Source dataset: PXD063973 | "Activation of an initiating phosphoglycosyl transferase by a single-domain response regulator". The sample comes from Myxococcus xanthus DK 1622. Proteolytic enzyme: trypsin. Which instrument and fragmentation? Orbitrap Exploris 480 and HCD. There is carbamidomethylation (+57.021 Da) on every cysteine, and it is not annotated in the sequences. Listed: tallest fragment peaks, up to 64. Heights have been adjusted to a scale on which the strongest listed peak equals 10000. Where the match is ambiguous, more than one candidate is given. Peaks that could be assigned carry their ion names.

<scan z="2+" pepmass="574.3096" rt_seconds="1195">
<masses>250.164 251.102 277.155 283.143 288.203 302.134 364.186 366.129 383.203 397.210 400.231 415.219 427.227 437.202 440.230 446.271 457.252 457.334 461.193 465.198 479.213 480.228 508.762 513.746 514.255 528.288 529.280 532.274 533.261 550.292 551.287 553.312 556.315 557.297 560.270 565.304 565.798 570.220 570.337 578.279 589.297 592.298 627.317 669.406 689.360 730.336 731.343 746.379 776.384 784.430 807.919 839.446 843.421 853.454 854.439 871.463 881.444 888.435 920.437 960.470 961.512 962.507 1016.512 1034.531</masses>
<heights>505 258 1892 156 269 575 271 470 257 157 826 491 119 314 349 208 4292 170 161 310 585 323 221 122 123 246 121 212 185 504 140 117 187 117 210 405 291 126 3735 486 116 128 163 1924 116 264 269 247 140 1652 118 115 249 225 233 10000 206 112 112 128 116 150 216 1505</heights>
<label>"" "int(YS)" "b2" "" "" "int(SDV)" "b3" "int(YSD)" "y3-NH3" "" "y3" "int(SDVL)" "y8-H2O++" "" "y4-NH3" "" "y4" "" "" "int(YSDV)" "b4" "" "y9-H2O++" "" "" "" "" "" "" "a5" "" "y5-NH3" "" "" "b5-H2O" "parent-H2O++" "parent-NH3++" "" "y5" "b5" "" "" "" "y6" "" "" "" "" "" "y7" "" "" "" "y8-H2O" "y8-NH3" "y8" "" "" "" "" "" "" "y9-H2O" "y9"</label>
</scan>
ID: LYSDVLGPQR
Conf.: 0.99
Formula: C51H82N14O16
Monoisotopic mass: 1146.6033 Da
Precursor mass error: +1.2 ppm
Matched intensity: 83%
Source protein: Nucleotidyltransferase family protein (MXAN_1047, Q1DDG5)
Position in protein: 191-200
Taxon: Myxococcus xanthus
Neutral mass: 1146.605 Da